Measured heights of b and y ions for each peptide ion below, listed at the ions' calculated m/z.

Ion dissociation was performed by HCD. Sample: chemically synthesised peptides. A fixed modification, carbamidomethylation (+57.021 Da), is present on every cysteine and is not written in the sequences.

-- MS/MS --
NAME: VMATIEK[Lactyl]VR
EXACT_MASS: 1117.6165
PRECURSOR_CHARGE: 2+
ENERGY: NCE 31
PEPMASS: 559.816
Mass Intensity label
175.119 418 y1
231.116 458 b2
274.187 28 y2
302.153 297 b3
358.719 11 y5 2+
403.201 40 b4
409.243 7 y6 2+
444.761 2 y7 2+
472.760 37 b8 2+
474.303 129 y3
603.346 319 y4
716.430 309 y5
817.478 371 y6
845.444 73 b7
888.515 999 y7
1019.555 134 y8

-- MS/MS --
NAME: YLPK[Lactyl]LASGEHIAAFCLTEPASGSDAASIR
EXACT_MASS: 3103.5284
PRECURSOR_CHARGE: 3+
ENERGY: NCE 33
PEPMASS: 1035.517
Mass Intensity label
175.119 60 y1
277.155 51 b2
288.203 49 y2
375.235 18 y3
446.272 25 y4
516.259 108 y11 2+
517.309 157 y5
632.336 25 y6
719.368 38 y7
776.390 93 y8
863.422 168 y9
934.459 77 y10
1031.512 999 y11
1160.554 162 y12
1261.602 188 y13
1281.684 22 b11
1352.721 31 b12
1374.686 63 y14
1423.758 28 b13

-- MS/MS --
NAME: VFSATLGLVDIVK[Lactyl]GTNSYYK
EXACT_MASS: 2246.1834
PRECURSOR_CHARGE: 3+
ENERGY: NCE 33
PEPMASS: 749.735
Mass Intensity label
147.113 138 y1
247.144 160 b2
310.176 186 y2
473.239 54 y3
516.753 122 y8 2+
560.271 154 y4
674.314 93 y5
775.362 122 y6
789.451 123 b8
832.384 999 y7
1003.546 77 b10
1032.500 612 y8
1131.568 374 y9
1244.652 79 y10
1359.679 165 y11
1458.747 92 y12

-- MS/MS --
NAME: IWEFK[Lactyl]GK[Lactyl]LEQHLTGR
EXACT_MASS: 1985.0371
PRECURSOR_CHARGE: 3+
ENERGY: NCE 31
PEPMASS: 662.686
Mass Intensity label
175.119 876 y1
232.140 593 y2
292.169 47 y5 2+
300.171 947 b2
333.188 356 y3
446.272 336 y4
517.271 26 b7 2+
576.282 137 b4
583.331 221 y5
605.831 916 y10 2+
705.889 874 y11 2+
711.390 373 y6
776.398 130 b5
779.423 999 y12 2+
840.432 447 y7
843.944 558 y13 2+
936.984 170 y14 2+
953.516 439 y8
1033.535 55 b7
1153.632 108 y9
1210.654 654 y10
1410.770 234 y11

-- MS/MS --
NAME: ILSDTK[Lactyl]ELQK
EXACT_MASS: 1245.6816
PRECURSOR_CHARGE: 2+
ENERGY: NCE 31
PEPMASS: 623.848
Mass Intensity label
147.113 999 y1
227.175 219 b2
275.171 43 y2
314.207 343 b3
388.255 37 y3
429.234 243 b4
467.248 13 y7 2+
510.764 5 y8 2+
517.298 20 y4
567.306 40 y9 2+
717.414 50 y5
818.462 68 y6
859.441 3 b7
933.489 159 y7
1020.521 756 y8
1133.605 85 y9

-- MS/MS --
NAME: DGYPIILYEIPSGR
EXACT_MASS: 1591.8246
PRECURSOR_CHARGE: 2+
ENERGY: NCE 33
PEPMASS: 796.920
Mass Intensity label
173.056 31 b2
175.119 204 y1
232.140 72 y2
319.172 28 y3
336.119 164 b3
416.225 453 y4
433.172 141 b4
529.309 354 y5
546.256 75 b5
658.352 338 y6
659.340 142 b6
821.415 893 y7
934.499 999 y8
935.487 404 b8
1047.583 842 y9
1160.667 169 y10
1257.720 564 y11